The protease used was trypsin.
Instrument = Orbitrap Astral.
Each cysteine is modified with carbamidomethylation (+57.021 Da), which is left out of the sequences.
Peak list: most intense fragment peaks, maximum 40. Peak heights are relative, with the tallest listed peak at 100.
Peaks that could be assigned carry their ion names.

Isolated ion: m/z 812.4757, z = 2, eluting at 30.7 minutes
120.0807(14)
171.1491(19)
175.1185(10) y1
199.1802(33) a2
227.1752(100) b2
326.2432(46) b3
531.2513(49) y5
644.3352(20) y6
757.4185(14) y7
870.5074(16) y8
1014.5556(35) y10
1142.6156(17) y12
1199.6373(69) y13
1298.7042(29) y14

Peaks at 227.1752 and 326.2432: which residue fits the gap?
Here the gap is 99.0680, a match for valine (V) with its residue mass of 99.0684.

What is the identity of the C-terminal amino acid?
Arginine, i.e. R.

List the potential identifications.
LLVVGGAGSLLLPSGDR
Match probability: 0.99

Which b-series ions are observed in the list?
b2 and b3.

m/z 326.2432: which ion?
The signal at m/z 326.2432 is annotated b3: the first 3 residues (LLV), charge 1+.

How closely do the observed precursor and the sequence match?
Theory gives m/z 812.4751; the error is then +0.8 ppm.